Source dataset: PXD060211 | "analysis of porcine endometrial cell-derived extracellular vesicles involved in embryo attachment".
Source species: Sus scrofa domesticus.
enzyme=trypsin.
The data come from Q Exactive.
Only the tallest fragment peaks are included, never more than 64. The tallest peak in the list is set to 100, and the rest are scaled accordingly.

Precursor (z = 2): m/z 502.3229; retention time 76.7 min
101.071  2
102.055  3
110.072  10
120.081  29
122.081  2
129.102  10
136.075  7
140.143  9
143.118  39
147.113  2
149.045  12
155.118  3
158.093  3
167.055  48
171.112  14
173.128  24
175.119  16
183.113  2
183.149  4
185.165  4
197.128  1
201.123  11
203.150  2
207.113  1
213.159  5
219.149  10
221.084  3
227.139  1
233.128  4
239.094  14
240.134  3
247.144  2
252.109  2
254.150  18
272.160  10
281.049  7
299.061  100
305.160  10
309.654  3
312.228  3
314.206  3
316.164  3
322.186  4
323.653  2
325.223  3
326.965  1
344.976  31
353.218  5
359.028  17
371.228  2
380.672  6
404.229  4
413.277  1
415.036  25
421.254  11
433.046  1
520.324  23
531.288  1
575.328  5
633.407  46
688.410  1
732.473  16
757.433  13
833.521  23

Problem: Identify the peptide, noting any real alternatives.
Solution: GITVLVVFR, probability 0.90

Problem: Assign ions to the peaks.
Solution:
120.081: imm. F
143.118: a2
158.093: y1-NH3
171.112: b2
175.119: y1
254.150: b3-H2O
272.160: b3
305.160: y2-NH3
312.228: internal-VLV
314.206: internal-ITV
322.186: y2
353.218: b4-H2O
371.228: b4
404.229: y3-NH3
413.277: internal-TVLV
421.254: y3
520.324: y4
633.407: y5
732.473: y6
833.521: y7

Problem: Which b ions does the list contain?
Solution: b2, b3 and b4.

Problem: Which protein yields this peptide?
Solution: Farnesyl pyrophosphate synthase (A0A481DNJ7), residues 129 to 137 (other genes whose proteins hold it: 3).

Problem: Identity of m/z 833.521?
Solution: The peak at m/z 833.521 belongs to y7, i.e. the last 7 residues (TVLVVFR), charge 1+.

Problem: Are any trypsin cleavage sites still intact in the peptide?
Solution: Zero.